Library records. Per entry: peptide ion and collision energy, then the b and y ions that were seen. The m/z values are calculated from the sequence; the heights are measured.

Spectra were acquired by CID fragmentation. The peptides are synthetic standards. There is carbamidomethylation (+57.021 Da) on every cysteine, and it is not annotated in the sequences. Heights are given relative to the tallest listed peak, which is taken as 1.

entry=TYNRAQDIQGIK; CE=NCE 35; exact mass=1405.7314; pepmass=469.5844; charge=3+
265.118, 0.09 b2;
303.653, 0.02 b5(2+);
317.218, 0.01 y3;
367.683, 0.02 b6(2+);
425.196, 0.03 b7(2+);
445.277, 0.03 y4;
514.796, 0.03 y9(2+);
558.361, 0.03 y5;
571.817, 1.00 y10(2+);
574.278, 0.02 b10(2+);
653.349, 0.12 y11(2+);
673.388, 0.06 y6
$$$$

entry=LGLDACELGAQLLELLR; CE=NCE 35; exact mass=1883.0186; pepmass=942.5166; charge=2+
288.203, 0.03 y2;
399.224, 0.04 b4;
401.287, 0.11 y3;
470.261, 0.03 b5;
530.330, 0.26 y4;
627.874, 0.01 y11(2+);
630.292, 0.03 b6;
643.414, 0.20 y5;
743.408, 0.02 y13(2+);
756.498, 0.22 y6;
759.334, 0.14 b7;
800.922, 0.01 y14(2+);
857.464, 0.03 y15(2+);
872.418, 0.16 b8;
884.556, 0.29 y7;
885.975, 0.14 y16(2+);
929.440, 0.04 b9;
955.594, 0.23 y8;
1000.477, 0.07 b10;
1012.615, 1.00 y9;
1125.699, 0.38 y10;
1128.535, 0.09 b11;
1241.620, 0.10 b12;
1254.742, 0.22 y11;
1354.703, 0.12 b13;
1414.772, 0.21 y12;
1483.746, 0.07 b14;
1485.809, 0.12 y13;
1596.830, 0.05 b15;
1600.836, 0.03 y14;
1709.914, 0.06 b16
$$$$

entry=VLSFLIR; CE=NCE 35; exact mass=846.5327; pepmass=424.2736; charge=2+
175.119, 0.02 y1;
213.160, 0.30 b2;
288.203, 0.06 y2;
300.192, 0.05 b3;
401.287, 0.06 y3;
548.355, 0.06 y4;
560.344, 0.03 b5;
635.388, 1.00 y5;
748.472, 0.03 y6
$$$$

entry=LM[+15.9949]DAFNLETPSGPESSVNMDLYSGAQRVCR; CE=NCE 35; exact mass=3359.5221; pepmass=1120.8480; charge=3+
376.154, 0.01 b3;
447.191, 0.02 b4;
467.238, 0.01 y8(2+);
548.769, 0.01 y9(2+);
594.259, 0.03 b5;
605.311, 0.06 y10(2+);
662.825, 0.02 y11(2+);
708.302, 0.03 b6;
728.345, 0.01 y12(2+);
785.367, 0.04 y13(2+);
821.386, 0.06 b7;
834.901, 0.02 y14(2+);
846.436, 0.01 y7;
878.417, 0.02 y15(2+);
921.933, 0.04 y16(2+);
933.468, 0.06 y8;
1034.981, 0.13 y18(2+);
1051.476, 0.10 b9;
1063.491, 0.11 y19(2+);
1096.532, 0.03 y9;
1107.007, 0.04 y20(2+);
1148.529, 0.03 b10;
1155.534, 1.00 y21(2+);
1206.057, 0.52 y22(2+);
1209.616, 0.04 y10;
1270.579, 0.49 y23(2+);
1292.583, 0.01 b12;
1327.121, 0.20 y24(2+);
1384.142, 0.10 y25(2+);
1455.683, 0.01 y12;
1457.677, 0.15 y26(2+);
1464.163, 0.01 b27(2+);
1493.195, 0.07 y27(2+);
1550.709, 0.12 y28(2+)
$$$$

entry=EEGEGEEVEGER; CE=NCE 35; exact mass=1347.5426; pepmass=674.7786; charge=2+
259.092, 0.06 b2;
304.162, 0.05 y2;
316.114, 0.07 b3;
361.183, 0.70 y3;
445.157, 0.07 b4;
490.226, 0.99 y4;
502.178, 0.04 b5;
517.225, 0.04 y9(2+);
545.736, 0.29 y10(2+);
589.294, 0.56 y5;
610.257, 0.03 y11(2+);
631.221, 0.05 b6;
718.337, 0.80 y6;
760.263, 0.05 b7;
847.379, 0.19 y7;
859.332, 0.10 b8;
904.401, 1.00 y8;
988.374, 0.10 b9;
1033.443, 0.05 y9;
1090.465, 0.27 y10;
1174.438, 0.05 b11
$$$$

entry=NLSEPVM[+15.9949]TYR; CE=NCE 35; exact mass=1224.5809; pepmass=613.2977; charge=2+
175.119, 0.02 y1;
228.134, 0.31 b2;
315.166, 0.07 b3;
338.182, 0.02 y2;
391.697, 0.06 y6(2+);
439.230, 0.05 y3;
444.209, 0.16 b4;
456.218, 0.02 y7(2+);
499.734, 0.12 y8(2+);
541.262, 0.03 b5;
556.276, 0.13 y9(2+);
586.265, 0.09 y4;
640.330, 0.02 b6;
685.334, 0.02 y5;
782.387, 0.95 y6;
787.365, 0.03 b7;
888.413, 0.01 b8;
911.429, 0.29 y7;
998.461, 1.00 y8;
1051.476, 0.04 b9
$$$$

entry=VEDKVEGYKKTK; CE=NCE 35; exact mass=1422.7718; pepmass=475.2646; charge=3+
147.113, 0.02 y1;
229.118, 0.16 b2;
248.160, 0.02 y2;
344.145, 0.04 b3;
362.721, 0.19 y6(2+);
376.255, 0.03 y3;
427.243, 0.03 y7(2+);
460.722, 0.06 b8(2+);
504.350, 0.03 y4;
540.824, 0.15 y9(2+);
571.309, 0.04 b5;
588.817, 0.61 b10(2+);
598.338, 1.00 y10(2+);
639.340, 0.38 b11(2+);
662.859, 0.43 y11(2+);
667.414, 0.02 y5;
700.351, 0.12 b6;
724.435, 0.03 y6;
853.478, 0.02 y7;
952.546, 0.02 y8
$$$$